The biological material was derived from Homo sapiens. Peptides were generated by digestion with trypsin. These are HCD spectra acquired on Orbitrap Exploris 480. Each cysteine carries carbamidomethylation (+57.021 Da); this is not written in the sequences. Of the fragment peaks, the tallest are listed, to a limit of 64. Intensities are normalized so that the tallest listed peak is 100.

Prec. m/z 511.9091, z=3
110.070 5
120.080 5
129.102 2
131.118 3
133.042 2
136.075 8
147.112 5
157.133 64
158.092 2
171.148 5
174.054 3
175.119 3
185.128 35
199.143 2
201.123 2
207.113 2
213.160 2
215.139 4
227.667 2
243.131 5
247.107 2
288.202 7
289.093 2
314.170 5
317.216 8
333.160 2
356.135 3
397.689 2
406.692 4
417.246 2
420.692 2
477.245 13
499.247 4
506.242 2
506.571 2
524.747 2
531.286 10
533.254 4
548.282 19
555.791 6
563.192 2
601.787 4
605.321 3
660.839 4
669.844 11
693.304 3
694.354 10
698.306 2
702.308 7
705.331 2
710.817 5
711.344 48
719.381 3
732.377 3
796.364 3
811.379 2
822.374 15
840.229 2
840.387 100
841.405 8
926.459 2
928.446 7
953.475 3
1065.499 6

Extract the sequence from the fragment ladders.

The precursor has m/z 511.9091 and charge 3+, which gives a neutral mass of 1532.705 Da.

y-ion ladder, read starting at the C-terminus, from H2O plus a proton (19.018):
y1 175.119: +156.101 = R
y2 288.202: +113.083 = L/I
y3 417.246: +129.044 = E
y4 531.286: +114.040 = N
y5 694.354: +163.068 = Y
y6 841.405: +147.051 = F
y7 928.446: +87.041 = S
y8 1065.499: +137.053 = H
Delta (MH+ - last y): 468.21 = residues not identified by this step

The b ladder begins at 1.007 (a proton) and is read from the N-terminus:
b ion 693.304: +692.297 = residues not identified by this step
b ion 840.387: +147.083 = F

These singly charged ions give only part of the sequence: <468.21>HSFYNELR. Leu and Ile weigh the same, so both are written L.

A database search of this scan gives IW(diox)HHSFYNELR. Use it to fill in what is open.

468.21: IW(diox)H, 468.212 by calculation
Whole peptide: calculated 1532.716 Da, measured 1532.705.

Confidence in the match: 0.90
Ions assigned:
- 110.070: Imm-H
- 120.080: Imm-F
- 136.075: Imm-Y
- 158.092: y_1-NH3
- 175.119: y_1
- 215.139: internal EL-CO
- 243.131: internal EL
- 288.202: y_2
- 356.135: internal W(diox)H
- 417.246: y_3
- 420.692: b_6++
- 506.242: p-NH3+++
- 506.571: p-NH3+++ M+1
- 524.747: y_8-NH3++
- 531.286: y_4
- 533.254: y_8++
- 601.787: y_9++
- 693.304: b_5
- 694.354: y_5
- 702.308: y_10-NH3++
- 710.817: y_10++
- 822.374: b_6-H2O
- 840.387: b_6
- 841.405: y_6
- 928.446: y_7
- 1065.499: y_8